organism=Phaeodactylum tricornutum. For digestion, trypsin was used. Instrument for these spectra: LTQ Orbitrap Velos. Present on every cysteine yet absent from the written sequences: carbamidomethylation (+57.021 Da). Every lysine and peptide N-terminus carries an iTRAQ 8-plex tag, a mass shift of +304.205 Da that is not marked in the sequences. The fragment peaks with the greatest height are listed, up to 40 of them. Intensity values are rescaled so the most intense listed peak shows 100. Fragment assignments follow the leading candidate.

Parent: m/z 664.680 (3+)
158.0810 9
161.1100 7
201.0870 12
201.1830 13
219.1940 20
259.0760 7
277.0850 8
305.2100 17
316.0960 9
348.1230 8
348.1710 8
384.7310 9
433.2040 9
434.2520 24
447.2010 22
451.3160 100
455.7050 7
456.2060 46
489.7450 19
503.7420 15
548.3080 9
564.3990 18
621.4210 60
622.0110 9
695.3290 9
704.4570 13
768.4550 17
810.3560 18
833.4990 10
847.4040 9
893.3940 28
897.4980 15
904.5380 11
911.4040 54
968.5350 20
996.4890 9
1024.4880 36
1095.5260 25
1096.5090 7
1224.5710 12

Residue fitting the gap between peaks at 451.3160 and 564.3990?
The spacing comes out at 113.0830. That corresponds to leucine or isoleucine (L/I), residue mass 113.0841.

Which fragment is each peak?
451.3160 (y1 +K); 564.3990 (y2 +I); 621.4210 (y3 +G); 768.4550 (y4 +M[Oxidation]); 384.7310 (y4²⁺); 897.4980 (y5 +E); 968.5350 (y6 +A); 434.2520 (b1 +E); 695.3290 (b3 +NM[Oxidation]); 810.3560 (b4 +D); 911.4040 (b5 +T); 1024.4880 (b6 +I); 1095.5260 (b7 +A); 1224.5710 (b8 +E); 704.4570 (y4-CH4SO); 833.4990 (y5-CH4SO); 904.5380 (y6-CH4SO); 847.4040 (b5-CH4SO); 893.3940 (b5-H2O); 996.4890 (a6); 201.0870 (internal AE); 259.0760 (internal EM[Oxidation]-H2O); 277.0850 (internal EM[Oxidation]); 348.1230 (internal AEM[Oxidation]); 305.2100 (intact tag)

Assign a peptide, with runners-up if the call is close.
ENM[Oxidation]DTIAEM[Oxidation]GIK
Conf.: confident

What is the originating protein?
Uncharacterized protein (PHATRDRAFT_26173, B7FUC8), residues 626 to 637.

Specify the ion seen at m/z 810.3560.
The peak at m/z 810.3560 is assigned to b4, which represents the first 4 residues (ENMD), charge 1+.

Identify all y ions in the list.
y1, y2, y3, y4, y5 and y6.

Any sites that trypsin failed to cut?
No, none.